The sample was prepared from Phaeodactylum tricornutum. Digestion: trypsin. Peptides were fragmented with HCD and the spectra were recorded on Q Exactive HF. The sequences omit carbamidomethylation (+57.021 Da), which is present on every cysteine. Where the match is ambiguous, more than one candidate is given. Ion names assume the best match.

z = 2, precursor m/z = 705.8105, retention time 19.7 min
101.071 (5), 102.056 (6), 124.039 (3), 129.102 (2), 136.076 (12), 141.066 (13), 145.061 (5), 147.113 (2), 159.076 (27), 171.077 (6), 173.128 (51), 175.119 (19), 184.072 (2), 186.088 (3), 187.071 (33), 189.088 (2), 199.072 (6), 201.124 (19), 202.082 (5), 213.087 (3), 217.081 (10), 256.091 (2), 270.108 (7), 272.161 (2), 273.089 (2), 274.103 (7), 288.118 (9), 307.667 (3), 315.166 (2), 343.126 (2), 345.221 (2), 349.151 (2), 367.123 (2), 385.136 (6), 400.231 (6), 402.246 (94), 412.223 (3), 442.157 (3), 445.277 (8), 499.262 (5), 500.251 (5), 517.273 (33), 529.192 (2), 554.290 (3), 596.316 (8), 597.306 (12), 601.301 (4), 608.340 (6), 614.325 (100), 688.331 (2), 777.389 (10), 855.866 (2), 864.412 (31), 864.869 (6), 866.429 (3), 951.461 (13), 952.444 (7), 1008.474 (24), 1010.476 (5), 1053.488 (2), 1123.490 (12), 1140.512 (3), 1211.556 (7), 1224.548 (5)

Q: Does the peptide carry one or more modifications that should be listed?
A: Yes, it is modified: deamidation on N10.

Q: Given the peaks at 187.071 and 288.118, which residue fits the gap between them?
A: A residue mass of 101.048, that of threonine (T), matches the observed gap of 101.047.

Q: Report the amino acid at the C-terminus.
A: Arginine, written R.

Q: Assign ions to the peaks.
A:
175.119,y1
345.221,y3
402.246,y4
517.273,y5
614.325,y6
777.389,y7
864.412,y8
951.461,y9
1008.474,y10
1123.490,y11
1224.548,y12
187.071,b2
288.118,b3
500.251,y5-NH3
270.108,b3-H2O
385.136,b4-H2O
442.157,b5-H2O
529.192,b6-H2O
159.076,a2
145.061,internal GS
189.088,internal TD-CO
199.072,internal TD-H2O
213.087,internal PN(+0.98)
217.081,internal TD
256.091,internal TDG-H2O
274.103,internal TDG
102.056,E immonium
136.076,Y immonium

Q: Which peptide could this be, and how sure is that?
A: GETDGSSYPN(+0.98)GGLR (99%)

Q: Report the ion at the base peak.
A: It is y6 at m/z 614.325: the last 6 residues (PNGGLR), charge 1+.